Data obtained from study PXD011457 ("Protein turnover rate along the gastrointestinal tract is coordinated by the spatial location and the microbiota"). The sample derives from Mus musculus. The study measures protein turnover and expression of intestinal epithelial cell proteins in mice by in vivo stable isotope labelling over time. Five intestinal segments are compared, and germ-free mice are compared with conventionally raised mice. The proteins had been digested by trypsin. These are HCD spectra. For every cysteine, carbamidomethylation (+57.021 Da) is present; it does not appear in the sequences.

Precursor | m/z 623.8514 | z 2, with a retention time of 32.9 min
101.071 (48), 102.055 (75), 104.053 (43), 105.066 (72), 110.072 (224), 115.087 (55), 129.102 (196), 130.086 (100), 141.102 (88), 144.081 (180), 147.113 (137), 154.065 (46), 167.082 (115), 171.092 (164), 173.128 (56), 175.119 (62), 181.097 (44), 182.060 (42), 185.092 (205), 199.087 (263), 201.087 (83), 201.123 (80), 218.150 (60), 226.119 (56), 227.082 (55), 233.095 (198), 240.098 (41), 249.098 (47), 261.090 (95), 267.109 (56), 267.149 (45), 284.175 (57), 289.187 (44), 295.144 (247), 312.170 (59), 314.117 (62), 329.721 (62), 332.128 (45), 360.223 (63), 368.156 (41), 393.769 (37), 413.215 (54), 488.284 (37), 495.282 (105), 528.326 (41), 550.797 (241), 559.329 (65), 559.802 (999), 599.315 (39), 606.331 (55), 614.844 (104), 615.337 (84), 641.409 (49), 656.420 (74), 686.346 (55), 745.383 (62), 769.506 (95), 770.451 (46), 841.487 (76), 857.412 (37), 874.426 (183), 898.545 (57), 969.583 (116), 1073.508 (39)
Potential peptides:
* EMAELTRLRK - 98%
PTMs: none; Molecular formula: C52H95N17O16S; Backbone bonds with an ion: 5 of 9; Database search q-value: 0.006; Protein match: Spectrin beta chain, non-erythrocytic 1 (Sptbn1, Q62261)
Marked peaks: 550.797 = b9^2, 233.095 = a2, 129.102 = y1-H2O, 147.113 = y1, 969.583 = y8-NH3, 614.844 = p-H2O^2, 130.086 = y1-NH3, 261.090 = b2, 769.506 = y6-NH3, 615.337 = p-NH3^2, 102.055 = a1, 656.420 = y5-NH3, 559.329 = y9^2, 314.117 = b3-H2O, 898.545 = y7-NH3, 332.128 = b3, 104.053 = immonium M, 393.769 = y6^2